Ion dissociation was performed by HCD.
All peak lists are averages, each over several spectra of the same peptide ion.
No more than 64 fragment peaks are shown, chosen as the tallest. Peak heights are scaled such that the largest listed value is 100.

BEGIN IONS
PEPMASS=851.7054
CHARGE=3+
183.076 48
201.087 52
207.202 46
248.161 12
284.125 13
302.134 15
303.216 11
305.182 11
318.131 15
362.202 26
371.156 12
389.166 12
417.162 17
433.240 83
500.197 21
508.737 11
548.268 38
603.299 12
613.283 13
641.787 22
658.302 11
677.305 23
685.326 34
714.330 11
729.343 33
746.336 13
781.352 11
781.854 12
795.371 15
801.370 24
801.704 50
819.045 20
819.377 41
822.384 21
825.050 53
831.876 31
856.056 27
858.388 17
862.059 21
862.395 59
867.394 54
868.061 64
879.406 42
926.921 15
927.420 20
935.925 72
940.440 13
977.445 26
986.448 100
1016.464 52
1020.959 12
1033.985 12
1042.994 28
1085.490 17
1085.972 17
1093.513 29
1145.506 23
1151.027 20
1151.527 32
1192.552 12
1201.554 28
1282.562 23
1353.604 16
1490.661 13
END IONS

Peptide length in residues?
It has 24 residues.

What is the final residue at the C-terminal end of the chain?
Lysine (K).

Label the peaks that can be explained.
* 248.16 = y2
* 305.18 = y3
* 362.20 = y4
* 433.24 = y5
* 548.27 = y6
* 685.33 = y7
* 822.38 = y8
* 879.41 = y9
* 1016.46 = y10
* 508.74 = y10++
* 1145.51 = y11
* 1282.56 = y12
* 641.79 = y12++
* 1353.60 = y13
* 677.31 = y13++
* 1490.66 = y14
* 781.35 = y15++
* 831.88 = y16++
* 867.39 = y17++
* 935.93 = y18++
* 986.45 = y19++
* 1042.99 = y20++
* 1093.51 = y21++
* 729.34 = y21+++
* 1151.03 = y22++
* 858.39 = y17-H2O++
* 926.92 = y18-H2O++
* 927.42 = y18-NH3++
* 977.45 = y19-H2O++
* 1033.99 = y20-H2O++
* 1192.55 = y23-H3PO4++
* 371.16 = b4-H3PO4
* 819.05 = precursor-H3PO4+++
* 781.85 = y15++ isotope
* 819.38 = precursor-H3PO4+++ isotope
* 1151.53 = y22++ isotope

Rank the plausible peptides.
AT(+79.97)DTLTHATAHAHEHGHHDAGGTK 0.85; or ATDT(+79.97)LTHATAHAHEHGHHDAGGTK 0.05
Too few site-determining ions to place the modification firmly.